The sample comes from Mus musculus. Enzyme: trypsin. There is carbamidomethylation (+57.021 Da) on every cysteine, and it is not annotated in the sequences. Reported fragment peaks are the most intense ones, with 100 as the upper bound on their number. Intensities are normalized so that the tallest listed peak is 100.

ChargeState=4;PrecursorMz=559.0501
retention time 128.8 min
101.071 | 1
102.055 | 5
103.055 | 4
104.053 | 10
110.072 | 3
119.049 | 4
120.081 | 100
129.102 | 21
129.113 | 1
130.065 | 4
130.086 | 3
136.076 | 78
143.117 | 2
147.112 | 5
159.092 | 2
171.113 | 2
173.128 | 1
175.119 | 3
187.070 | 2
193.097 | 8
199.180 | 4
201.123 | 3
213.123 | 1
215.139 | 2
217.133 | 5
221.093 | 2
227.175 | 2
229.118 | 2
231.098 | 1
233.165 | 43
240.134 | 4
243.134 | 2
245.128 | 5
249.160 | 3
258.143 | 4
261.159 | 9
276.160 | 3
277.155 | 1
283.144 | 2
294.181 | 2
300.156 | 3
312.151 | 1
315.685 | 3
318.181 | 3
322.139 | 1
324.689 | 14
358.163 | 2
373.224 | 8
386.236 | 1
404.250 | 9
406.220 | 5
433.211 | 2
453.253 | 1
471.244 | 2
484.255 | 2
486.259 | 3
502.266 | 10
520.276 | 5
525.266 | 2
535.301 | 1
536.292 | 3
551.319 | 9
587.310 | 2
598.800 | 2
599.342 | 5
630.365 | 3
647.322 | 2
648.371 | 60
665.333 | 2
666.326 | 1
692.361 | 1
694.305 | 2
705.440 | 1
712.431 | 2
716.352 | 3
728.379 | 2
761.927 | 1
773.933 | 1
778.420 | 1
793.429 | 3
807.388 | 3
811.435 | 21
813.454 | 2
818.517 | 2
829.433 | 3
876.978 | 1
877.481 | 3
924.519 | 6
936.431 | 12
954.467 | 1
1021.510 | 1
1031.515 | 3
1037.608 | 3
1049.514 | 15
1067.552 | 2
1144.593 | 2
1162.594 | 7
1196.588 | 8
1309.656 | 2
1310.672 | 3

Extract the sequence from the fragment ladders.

Precursor record: m/z 559.0501 | charge 4+ | neutral mass 2232.171 Da.

With water plus a proton (19.018) as the starting point, the y ladder from the C-terminus reads:
y1 147.112: +128.094 = K
y2 276.160: +129.048 = E
y3 404.250: +128.090 = K
y4 551.319: +147.069 = F
y5 648.371: +97.052 = P
y6 811.435: +163.064 = Y
y7 924.519: +113.084 = L/I
y8 1037.608: +113.089 = L/I
Between the last y ion and the whole peptide (MH+): 1195.57 = a stretch of undetermined residues

Stepping through the b ions from the N-terminus, beginning from a proton (1.007):
b2 261.159: +260.152 = possibly F + L/I (order not shown)
b3 318.181: +57.022 = G
b 954.467: +636.286 = a stretch of undetermined residues
b 1067.552: +113.085 = L/I
b 1196.588: +129.036 = E
b 1309.656: +113.068 = L/I

These singly charged ions give only part of the sequence: [260.152]G[636.286]LELLYPFKEK. Each L may be isoleucine.

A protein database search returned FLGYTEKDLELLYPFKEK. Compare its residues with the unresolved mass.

- FL: calculated 260.152, observed 260.152
- YTEKD: calculated 636.276, observed 636.286
Its calculated mass is 2232.172 Da, and the precursor gives 2232.171.

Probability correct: 0.99
Fragment annotation: y1 (147.112), y2 (276.160), y3 (404.250), y4 (551.319), y5 (648.371), y5(2+) (324.689), y6 (811.435), y6(2+) (406.220), y7 (924.519), y8 (1037.608), y12(2+) (761.927), y14(2+) (876.978), b2 (261.159), b3 (318.181), b8 (954.467), b9 (1067.552), b10 (1196.588), b10(2+) (598.800), b11 (1309.656), y1-18 (129.102), y1-17 (130.086), y2-18 (258.143), y3-18 (386.236), y5-18 (630.365), y5-18(2+) (315.685), y6-18 (793.429), b8-18 (936.431), b9-18 (1049.514), b9-18(2+) (525.266), a2 (233.165), int(LG-28) (143.117), int(LG) (171.113), int(GY-28) (193.097), int(LL-28) (199.180), int(DL-28) (201.123), int(LE-28) (215.139), int(PF-28) (217.133), int(GY) (221.093), int(LL) (227.175), int(DL) (229.118), int(TE) (231.098), int(LE) (243.134), int(PF) (245.128), int(LY-28) (249.160), int(LY) (277.155), int(GYT) (322.139), int(DLE) (358.163), int(PFK) (373.224), int(DLEL) (471.244), int(EKDL) (486.259), int(PFKE) (502.266), imm(E) (102.055), imm(F) (120.081), imm(Y) (136.076), y14(2+) 13C (877.481)